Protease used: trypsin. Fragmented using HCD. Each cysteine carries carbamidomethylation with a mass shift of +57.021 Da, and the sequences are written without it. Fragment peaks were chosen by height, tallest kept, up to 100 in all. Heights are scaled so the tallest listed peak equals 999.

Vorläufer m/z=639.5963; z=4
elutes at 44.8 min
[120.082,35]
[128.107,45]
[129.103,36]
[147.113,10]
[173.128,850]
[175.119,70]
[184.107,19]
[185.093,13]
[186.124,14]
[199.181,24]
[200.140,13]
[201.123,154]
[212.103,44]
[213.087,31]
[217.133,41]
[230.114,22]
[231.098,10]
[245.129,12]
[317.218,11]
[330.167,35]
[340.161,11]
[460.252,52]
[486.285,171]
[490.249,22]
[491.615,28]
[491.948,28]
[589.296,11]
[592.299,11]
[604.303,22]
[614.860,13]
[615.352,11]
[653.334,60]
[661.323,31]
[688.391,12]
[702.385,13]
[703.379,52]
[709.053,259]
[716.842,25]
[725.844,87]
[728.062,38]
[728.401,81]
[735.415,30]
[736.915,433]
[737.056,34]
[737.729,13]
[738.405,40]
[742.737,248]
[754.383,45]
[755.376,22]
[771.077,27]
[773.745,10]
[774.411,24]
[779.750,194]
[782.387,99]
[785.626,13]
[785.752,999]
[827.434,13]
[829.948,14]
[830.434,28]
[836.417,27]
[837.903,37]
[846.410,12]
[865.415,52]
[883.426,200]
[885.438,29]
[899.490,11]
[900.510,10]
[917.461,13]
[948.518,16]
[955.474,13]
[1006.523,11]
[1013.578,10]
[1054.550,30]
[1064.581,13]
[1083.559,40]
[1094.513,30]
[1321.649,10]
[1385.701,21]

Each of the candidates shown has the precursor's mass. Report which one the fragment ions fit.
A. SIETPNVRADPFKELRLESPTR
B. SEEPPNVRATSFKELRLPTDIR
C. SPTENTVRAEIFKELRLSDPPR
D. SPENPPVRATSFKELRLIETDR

A: SIETPNVRADPFKELRLESPTR.

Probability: 0.99
Fragment assignments:
y1	175.119
y4	460.252
y5	589.296
y6	702.385
y8++	486.285
y10++	614.860
y11++	688.391
y12++	736.915
y12+++	491.615
y14++	829.948
y18+++	709.053
y19+++	742.737
y20+++	785.752
b2	201.123
b3	330.167
b10	1083.559
b19+++	728.401
y15-NH3++	899.490
y16-H2O++	948.518
y18-NH3++	1054.550
a2	173.128
internal PN-CO	184.107
internal SP	185.093
internal PN	212.103
internal DP	213.087
internal PF-CO	217.133
internal ET	231.098
internal PF	245.129
internal PFKEL	615.352
internal PNVRAD	653.334
F immonium	120.082
y12+++ isotope	491.948